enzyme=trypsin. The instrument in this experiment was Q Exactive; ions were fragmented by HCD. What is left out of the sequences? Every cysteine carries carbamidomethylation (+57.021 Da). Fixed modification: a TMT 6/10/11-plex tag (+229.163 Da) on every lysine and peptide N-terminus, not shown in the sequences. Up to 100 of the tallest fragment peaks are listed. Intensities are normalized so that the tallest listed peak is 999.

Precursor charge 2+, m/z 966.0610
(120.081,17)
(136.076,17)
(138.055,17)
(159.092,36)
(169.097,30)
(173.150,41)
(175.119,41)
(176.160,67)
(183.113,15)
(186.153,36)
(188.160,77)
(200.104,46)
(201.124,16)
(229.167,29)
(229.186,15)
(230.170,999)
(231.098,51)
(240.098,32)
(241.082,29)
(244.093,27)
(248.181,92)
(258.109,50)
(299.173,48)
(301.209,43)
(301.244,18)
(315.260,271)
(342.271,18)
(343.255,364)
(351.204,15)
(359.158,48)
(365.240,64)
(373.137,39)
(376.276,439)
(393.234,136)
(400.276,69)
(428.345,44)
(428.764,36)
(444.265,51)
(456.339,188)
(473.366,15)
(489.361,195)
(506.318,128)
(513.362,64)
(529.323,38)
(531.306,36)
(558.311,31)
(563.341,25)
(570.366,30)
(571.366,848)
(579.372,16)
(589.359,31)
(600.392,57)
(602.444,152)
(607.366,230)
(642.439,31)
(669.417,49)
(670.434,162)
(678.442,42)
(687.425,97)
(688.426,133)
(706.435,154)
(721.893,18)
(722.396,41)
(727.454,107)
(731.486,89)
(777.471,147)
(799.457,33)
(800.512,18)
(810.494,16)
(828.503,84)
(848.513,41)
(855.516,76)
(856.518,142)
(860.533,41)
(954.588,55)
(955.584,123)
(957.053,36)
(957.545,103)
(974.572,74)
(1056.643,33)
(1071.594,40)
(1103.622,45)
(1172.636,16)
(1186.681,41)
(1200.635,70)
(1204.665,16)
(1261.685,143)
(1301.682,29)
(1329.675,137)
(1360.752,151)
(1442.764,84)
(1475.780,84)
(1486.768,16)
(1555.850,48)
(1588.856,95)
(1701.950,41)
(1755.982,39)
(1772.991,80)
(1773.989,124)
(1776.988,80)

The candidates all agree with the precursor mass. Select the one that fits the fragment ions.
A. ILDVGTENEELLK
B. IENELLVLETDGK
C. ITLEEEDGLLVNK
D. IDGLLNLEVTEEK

Best fit: A
The matched b and y ions number 24 for A, 4 for B, 4 for C and 5 for D.

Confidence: 0.99
Explained peaks: [(376.276, "y1"), (489.361, "y2"), (602.444, "y3"), (731.486, "y4"), (860.533, "y5"), (974.572, "y6"), (1103.622, "y7"), (1204.665, "y8"), (1261.685, "y9"), (1360.752, "y10"), (1475.780, "y11"), (1588.856, "y12"), (343.255, "b1"), (456.339, "b2"), (571.366, "b3"), (670.434, "b4"), (727.454, "b5"), (828.503, "b6"), (957.545, "b7"), (1071.594, "b8"), (1200.635, "b9"), (1329.675, "b10"), (1442.764, "b11"), (1555.850, "b12"), (810.494, "b6-H2O"), (315.260, "a1"), (428.345, "a2"), (642.439, "a4"), (800.512, "a6"), (1172.636, "a9"), (1301.682, "a10"), (957.053, "precursor-H2O^2+"), (231.098, "internal TE"), (244.093, "internal EN"), (373.137, "internal ENE"), (230.170, "whole tag")]